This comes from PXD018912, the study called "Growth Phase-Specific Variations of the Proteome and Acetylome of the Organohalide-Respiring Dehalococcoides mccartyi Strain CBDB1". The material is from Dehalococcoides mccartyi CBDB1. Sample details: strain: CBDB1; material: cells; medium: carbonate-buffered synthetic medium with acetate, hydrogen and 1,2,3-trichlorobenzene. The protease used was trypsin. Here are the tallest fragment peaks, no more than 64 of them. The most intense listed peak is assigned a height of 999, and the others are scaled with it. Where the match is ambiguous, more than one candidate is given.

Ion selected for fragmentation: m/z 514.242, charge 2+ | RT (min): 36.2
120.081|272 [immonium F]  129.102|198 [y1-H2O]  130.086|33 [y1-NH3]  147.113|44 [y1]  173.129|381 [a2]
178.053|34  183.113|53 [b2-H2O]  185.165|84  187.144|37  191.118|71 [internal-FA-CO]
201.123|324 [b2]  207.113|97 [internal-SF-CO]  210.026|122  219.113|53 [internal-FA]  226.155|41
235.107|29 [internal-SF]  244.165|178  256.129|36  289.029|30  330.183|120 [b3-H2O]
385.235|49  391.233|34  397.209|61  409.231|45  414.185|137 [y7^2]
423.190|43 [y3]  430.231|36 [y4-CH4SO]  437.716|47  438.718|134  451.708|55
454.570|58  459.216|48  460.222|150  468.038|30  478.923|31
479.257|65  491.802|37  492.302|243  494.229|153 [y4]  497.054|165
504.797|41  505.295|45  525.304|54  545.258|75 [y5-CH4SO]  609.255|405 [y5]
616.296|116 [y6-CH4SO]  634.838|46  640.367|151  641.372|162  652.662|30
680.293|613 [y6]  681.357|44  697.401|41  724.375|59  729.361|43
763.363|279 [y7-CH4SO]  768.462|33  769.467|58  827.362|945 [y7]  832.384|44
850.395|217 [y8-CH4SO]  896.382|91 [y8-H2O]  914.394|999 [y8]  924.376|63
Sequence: ISFADAM[Oxidation]EK
Confidence: 0.99
Modified residues: oxidation on M7
Monoisotopic mass: 1026.4692 Da
Matched intensity: 68%
Backbone bonds with an ion: 7 of 8
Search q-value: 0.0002
Taxon: Dehalococcoides mccartyi